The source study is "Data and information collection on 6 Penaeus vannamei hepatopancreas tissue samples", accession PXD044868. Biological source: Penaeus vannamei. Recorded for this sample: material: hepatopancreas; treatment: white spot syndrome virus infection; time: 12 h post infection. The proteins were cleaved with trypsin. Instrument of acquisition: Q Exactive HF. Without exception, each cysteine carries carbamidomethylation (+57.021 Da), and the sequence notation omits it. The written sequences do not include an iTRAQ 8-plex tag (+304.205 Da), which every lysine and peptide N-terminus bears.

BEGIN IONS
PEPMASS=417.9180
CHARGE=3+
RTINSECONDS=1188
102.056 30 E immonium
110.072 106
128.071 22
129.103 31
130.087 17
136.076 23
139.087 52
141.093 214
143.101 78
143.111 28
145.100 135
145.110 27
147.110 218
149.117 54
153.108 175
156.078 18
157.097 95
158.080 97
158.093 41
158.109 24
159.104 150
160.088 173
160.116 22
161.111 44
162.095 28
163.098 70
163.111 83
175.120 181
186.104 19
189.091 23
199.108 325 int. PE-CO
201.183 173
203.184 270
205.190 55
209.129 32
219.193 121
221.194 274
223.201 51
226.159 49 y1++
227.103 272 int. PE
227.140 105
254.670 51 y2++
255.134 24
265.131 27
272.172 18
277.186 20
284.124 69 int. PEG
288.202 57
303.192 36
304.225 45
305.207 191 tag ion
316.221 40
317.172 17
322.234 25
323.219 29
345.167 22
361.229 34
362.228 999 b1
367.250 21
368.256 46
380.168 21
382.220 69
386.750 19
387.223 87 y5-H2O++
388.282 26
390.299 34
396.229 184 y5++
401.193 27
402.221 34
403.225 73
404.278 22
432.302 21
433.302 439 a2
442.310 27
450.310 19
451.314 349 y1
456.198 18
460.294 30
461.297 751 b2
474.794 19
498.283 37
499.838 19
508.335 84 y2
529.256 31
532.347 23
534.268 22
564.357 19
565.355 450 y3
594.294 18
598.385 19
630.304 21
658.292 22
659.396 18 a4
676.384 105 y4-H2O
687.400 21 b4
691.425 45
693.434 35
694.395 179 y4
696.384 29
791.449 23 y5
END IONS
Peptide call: GVPEGGK, secure
Intensity explained: 50%
Backbone bonds with an ion: 6 of 6
Measured neutral mass: 1250.732 Da
Peptide ends: one end was not made by the enzyme
Residues the ladder does not order: none